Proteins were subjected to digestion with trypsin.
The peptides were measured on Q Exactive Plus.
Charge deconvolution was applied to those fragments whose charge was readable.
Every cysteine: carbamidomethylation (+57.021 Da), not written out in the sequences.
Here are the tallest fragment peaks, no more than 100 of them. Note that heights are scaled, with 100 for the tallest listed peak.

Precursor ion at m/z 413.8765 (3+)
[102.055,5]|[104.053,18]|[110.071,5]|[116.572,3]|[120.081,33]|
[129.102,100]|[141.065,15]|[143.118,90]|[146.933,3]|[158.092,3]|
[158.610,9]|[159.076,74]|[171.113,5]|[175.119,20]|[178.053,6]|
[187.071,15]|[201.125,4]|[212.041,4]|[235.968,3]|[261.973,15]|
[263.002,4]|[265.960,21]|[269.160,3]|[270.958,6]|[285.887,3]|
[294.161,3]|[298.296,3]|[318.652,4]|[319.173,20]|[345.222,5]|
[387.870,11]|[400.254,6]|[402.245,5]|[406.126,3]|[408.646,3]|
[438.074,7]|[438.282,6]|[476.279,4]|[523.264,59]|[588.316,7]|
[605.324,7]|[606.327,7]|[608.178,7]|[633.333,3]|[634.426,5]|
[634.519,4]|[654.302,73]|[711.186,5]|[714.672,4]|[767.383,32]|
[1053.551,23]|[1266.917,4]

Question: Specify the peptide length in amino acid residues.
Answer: It has 12 residues.

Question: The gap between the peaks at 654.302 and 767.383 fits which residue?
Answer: The step is 113.081; leucine or isoleucine (L/I) has residue mass 113.084 and matches it.

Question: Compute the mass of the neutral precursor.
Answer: Take the m/z, subtract 1.00728, multiply what remains by 3, and you get 1238.608 Da.

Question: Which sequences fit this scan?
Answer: DAGTKLMGFSGR [secure, 99%]

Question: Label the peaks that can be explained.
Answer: 159.076 = a2, 654.302 = y6, 523.264 = y5, 120.081 = immonium F, 767.383 = y7, 1053.551 = y10, 175.119 = y1, 319.173 = y3, 104.053 = immonium M, 187.071 = b2, 400.254 = int(GTKL), 318.652 = y6-H2O^2, 158.092 = y1-NH3, 116.572 = y2^2

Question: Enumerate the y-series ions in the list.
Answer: y1, y2, y3, y5, y6, y7 and y10.

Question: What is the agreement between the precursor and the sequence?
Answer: Theoretical m/z = 413.8765, thus error = -0.1 ppm.